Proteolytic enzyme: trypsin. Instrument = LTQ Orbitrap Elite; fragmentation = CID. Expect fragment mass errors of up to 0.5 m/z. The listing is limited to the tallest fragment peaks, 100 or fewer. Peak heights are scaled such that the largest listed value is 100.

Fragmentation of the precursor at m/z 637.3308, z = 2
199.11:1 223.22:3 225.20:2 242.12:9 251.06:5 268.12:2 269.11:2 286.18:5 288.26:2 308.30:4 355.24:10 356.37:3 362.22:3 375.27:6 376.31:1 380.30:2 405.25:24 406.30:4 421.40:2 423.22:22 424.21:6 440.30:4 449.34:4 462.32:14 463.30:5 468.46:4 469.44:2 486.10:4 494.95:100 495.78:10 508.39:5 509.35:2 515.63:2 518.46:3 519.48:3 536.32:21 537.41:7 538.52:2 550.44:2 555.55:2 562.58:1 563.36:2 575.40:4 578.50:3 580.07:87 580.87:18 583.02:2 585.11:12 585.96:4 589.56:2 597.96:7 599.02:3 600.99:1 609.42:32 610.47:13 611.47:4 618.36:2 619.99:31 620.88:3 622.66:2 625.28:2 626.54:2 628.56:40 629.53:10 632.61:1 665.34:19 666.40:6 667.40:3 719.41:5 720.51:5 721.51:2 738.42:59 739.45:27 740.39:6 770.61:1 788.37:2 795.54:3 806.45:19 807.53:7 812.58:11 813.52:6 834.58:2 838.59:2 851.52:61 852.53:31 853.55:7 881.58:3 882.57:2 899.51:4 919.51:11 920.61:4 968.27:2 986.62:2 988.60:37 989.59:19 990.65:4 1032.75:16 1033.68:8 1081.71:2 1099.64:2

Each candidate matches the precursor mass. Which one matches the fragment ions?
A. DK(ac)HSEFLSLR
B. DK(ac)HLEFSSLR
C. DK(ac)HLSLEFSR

Option B, DK(ac)HLEFSSLR. Totals of matched b and y ions: 12 for A, 19 for B and 11 for C.

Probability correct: 0.99
Fragment matches:
m/z 288.26: y2 +LR
m/z 375.27: y3 +S
m/z 462.32: y4 +S
m/z 609.42: y5 +F
m/z 738.42: y6 +E
m/z 851.52: y7 +L
m/z 988.60: y8 +H
m/z 494.95: y8++
m/z 580.07: y9++ +K(ac)
m/z 286.18: b2 +DK(ac)
m/z 423.22: b3 +H
m/z 536.32: b4 +L
m/z 665.34: b5 +E
m/z 812.58: b6 +F
m/z 899.51: b7 +S
m/z 1099.64: b9 +SL
m/z 268.12: b2-H2O
m/z 269.11: b2-NH3
m/z 405.25: b3-H2O
m/z 518.46: b4-H2O
m/z 508.39: a4
m/z 628.56: precursor-H2O++
m/z 376.31: y3 isotope
m/z 424.21: b3 isotope
m/z 463.30: y4 isotope
m/z 537.41: b4 isotope
m/z 610.47: y5 isotope
m/z 666.40: b5 isotope
m/z 739.45: y6 isotope
m/z 813.52: b6 isotope
m/z 852.53: y7 isotope
m/z 989.59: y8 isotope